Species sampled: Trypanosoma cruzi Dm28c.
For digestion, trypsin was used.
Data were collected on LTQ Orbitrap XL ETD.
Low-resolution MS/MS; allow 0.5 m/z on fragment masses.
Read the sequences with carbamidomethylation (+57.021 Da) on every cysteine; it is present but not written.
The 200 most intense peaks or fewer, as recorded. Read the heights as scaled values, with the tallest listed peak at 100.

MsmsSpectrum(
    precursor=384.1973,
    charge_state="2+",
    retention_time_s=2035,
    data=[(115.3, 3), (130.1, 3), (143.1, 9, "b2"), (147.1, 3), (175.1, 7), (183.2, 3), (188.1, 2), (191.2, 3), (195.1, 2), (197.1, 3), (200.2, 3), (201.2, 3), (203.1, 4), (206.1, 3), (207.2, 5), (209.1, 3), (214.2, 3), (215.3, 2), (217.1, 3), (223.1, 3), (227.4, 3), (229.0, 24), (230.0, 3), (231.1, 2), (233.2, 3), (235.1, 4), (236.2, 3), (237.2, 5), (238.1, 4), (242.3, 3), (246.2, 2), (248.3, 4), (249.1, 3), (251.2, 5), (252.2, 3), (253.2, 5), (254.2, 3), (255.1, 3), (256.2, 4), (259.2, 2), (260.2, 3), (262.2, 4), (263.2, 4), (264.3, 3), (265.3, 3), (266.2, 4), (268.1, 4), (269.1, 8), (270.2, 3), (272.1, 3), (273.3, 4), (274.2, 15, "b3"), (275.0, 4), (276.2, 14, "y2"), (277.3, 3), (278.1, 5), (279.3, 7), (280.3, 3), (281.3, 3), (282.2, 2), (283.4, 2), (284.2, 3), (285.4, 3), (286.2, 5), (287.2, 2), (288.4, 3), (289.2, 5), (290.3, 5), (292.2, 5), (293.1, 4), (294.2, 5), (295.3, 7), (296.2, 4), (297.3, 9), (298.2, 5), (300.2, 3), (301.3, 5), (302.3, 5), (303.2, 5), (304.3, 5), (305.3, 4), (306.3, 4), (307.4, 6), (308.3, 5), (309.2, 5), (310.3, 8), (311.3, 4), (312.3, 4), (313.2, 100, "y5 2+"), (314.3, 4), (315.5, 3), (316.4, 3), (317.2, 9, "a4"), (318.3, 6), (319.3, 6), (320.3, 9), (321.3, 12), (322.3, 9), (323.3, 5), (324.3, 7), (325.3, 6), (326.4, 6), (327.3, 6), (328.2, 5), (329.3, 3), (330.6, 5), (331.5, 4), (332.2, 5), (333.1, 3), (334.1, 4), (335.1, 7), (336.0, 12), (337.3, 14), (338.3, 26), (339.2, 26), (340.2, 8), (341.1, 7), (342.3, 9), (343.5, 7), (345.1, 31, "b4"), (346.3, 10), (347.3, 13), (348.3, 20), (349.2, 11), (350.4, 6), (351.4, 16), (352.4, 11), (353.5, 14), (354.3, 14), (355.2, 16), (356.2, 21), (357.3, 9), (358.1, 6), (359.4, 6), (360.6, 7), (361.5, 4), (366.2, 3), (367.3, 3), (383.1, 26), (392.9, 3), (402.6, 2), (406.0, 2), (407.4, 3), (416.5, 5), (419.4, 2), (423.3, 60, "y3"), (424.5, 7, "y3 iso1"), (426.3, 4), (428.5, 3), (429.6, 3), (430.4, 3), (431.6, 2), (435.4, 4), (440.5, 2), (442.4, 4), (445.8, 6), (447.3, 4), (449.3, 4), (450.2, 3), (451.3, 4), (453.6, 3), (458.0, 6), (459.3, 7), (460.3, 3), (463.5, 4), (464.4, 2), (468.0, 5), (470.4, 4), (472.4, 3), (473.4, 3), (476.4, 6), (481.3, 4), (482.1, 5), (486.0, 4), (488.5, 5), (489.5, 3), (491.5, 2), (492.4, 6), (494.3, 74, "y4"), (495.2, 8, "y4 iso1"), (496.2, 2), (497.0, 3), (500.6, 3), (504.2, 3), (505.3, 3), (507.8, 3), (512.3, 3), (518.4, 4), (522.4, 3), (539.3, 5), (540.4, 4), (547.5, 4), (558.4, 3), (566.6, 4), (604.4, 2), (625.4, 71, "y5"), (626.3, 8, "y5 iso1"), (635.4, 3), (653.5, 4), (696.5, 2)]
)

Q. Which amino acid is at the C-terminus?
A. R, arginine.

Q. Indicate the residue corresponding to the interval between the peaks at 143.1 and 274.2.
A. With a residue mass of 131.0, methionine (M) matches the gap of 131.1.

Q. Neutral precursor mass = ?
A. 766.380 Da. Working: subtract the proton mass 1.00728 from the m/z, then multiply by 2.

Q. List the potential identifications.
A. AAMAFTR (0.99)